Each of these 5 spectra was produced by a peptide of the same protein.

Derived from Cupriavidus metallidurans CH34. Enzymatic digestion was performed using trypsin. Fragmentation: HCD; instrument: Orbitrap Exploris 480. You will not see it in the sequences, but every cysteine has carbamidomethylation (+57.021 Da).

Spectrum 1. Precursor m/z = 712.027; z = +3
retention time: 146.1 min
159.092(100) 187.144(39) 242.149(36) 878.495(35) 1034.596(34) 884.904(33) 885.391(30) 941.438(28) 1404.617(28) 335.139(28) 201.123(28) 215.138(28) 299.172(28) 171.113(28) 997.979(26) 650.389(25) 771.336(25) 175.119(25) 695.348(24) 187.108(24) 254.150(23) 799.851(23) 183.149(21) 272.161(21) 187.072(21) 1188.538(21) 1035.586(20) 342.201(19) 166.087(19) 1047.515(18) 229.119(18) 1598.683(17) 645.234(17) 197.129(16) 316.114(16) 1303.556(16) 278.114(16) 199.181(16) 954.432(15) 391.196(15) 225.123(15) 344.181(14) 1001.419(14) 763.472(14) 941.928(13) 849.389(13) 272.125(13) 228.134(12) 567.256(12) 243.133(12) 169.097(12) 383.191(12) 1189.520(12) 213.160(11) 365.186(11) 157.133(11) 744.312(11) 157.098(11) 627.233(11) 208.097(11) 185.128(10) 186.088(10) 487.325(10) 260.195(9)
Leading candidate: VN[+0.9840]DDEAVAGEVGVDIYNLIK 95%
Fragment ions: [(187.108, "a2+"), (187.144, "y3++"), (260.195, "y2+"), (487.325, "y4+"), (627.233, "b6-H2O+"), (645.234, "b6+"), (650.389, "y5+"), (744.312, "b7+"), (763.472, "y6+"), (878.495, "y7+"), (1001.419, "b10+"), (1034.596, "y9+")]

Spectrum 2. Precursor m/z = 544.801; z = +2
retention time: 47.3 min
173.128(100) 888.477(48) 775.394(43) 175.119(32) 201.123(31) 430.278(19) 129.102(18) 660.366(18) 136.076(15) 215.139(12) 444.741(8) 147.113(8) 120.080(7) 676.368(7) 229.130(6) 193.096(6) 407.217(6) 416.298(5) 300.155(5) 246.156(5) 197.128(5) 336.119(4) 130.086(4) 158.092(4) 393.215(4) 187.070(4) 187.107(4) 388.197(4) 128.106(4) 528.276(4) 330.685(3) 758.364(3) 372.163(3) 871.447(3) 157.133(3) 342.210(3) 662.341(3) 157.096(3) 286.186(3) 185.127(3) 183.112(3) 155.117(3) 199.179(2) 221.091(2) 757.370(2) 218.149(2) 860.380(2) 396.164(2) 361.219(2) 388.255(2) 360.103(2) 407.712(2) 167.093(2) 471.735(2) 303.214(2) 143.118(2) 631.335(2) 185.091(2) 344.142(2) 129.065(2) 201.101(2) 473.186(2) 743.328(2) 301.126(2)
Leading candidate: SIIDDELKR 99%
Fragment ions: [(158.092, "y1-NH3+"), (173.128, "a2+"), (175.119, "y1+"), (183.112, "b2-H2O+"), (201.123, "b2+"), (286.186, "y2-NH3+"), (303.214, "y2+"), (330.685, "y5++"), (360.103, "int. DDE"), (388.197, "y6++"), (416.298, "y3+"), (444.741, "y7++"), (473.186, "int. IDDE"), (660.366, "y5+"), (758.364, "y6-NH3+"), (775.394, "y6+"), (871.447, "y7-NH3+"), (888.477, "y7+")]

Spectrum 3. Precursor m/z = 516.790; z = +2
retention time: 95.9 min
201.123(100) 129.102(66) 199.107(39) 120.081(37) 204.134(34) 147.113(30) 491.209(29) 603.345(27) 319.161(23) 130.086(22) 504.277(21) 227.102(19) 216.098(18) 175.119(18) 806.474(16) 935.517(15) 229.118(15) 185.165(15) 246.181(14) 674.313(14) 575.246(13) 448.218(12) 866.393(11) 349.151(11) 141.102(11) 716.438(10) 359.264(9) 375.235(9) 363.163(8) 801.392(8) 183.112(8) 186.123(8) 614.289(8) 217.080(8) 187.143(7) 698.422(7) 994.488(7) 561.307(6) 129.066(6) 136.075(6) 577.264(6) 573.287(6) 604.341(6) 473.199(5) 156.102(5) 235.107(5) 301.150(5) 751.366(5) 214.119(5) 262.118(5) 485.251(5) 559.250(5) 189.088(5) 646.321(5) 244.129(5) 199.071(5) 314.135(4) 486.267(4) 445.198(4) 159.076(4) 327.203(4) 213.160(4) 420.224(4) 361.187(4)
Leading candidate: PESFNVLVK 99%
Fragment ions: [(120.081, "immonium F"), (129.102, "y1-H2O+"), (130.086, "y1-NH3+"), (147.113, "y1+"), (199.107, "a2+"), (227.102, "b2+"), (246.181, "y2+"), (314.135, "b3+"), (327.203, "int. NVL"), (349.151, "int. SFN"), (359.264, "y3+"), (361.187, "int. FNV"), (448.218, "int. SFNV"), (575.246, "b5+"), (646.321, "a6+"), (674.313, "b6+"), (806.474, "y7+"), (935.517, "y8+")]

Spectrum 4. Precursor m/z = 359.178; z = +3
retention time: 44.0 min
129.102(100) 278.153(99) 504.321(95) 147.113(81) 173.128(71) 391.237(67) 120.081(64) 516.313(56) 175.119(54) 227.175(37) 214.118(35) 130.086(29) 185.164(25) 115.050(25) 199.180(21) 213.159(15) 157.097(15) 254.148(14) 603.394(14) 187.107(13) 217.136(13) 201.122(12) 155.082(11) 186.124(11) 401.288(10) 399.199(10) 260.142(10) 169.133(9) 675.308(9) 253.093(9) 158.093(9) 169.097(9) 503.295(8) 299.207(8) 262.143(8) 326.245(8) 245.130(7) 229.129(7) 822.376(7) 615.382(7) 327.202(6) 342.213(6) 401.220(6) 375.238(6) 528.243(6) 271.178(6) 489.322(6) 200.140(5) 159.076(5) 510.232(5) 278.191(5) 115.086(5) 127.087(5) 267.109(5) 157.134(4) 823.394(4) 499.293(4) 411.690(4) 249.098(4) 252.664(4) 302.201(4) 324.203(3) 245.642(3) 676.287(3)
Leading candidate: PGVFFEHDK 99%
Fragment ions: [(120.081, "immonium F"), (127.087, "a2+"), (129.102, "y1-H2O+"), (130.086, "y1-NH3+"), (147.113, "y1+"), (155.082, "b2+"), (254.148, "b3+"), (262.143, "y2+"), (399.199, "y3+"), (401.220, "b4+"), (411.690, "y6++"), (510.232, "y4-H2O+"), (528.243, "y4+"), (675.308, "y5+"), (822.376, "y6+")]

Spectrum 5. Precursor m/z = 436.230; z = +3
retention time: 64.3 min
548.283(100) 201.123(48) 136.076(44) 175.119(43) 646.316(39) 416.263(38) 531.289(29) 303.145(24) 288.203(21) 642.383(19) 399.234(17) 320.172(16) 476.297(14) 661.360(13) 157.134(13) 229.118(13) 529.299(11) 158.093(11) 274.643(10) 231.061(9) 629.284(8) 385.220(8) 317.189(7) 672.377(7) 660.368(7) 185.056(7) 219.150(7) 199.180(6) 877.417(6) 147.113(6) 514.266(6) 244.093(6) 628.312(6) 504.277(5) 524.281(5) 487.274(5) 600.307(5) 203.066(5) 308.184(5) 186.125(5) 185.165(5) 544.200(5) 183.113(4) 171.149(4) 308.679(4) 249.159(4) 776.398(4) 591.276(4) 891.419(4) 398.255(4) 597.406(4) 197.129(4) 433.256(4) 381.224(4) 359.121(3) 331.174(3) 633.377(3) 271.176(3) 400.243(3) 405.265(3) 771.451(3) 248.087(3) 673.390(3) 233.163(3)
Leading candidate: YRLDLN[+0.9840]DQLR 99%
Fragment ions: [(136.076, "immonium Y"), (158.093, "y1-NH3+"), (175.119, "y1+"), (201.123, "int. LD-CO"), (203.066, "int. N[+0.9840]D-CO"), (229.118, "int. LD"), (231.061, "int. N[+0.9840]D"), (244.093, "int. DQ"), (271.176, "y2-NH3+"), (274.643, "b4++"), (288.203, "y2+"), (303.145, "b2-NH3+"), (320.172, "b2+"), (359.121, "int. N[+0.9840]DQ"), (385.220, "int. RLD"), (399.234, "y3-NH3+"), (405.265, "a3+"), (416.263, "y3+"), (433.256, "b3+"), (514.266, "y4-NH3+"), (531.289, "y4+"), (548.283, "b4+"), (628.312, "y5-H2O+"), (629.284, "y5-NH3+"), (633.377, "a5+"), (646.316, "y5+"), (661.360, "b5+"), (776.398, "b6+"), (891.419, "b7+")]

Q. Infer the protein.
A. DNA-directed RNA polymerase subunit beta (rpoB, Q1LI20).

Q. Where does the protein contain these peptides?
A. PGVFFEHDK (156-164), VNDDEAVAGEVGVDIYNLIK (742-761), SIIDDELKR (953-961), YRLDLNDQLR (962-971), PESFNVLVK (1346-1354).

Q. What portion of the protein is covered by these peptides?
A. Sequence coverage: 57/1368 residues, 4%.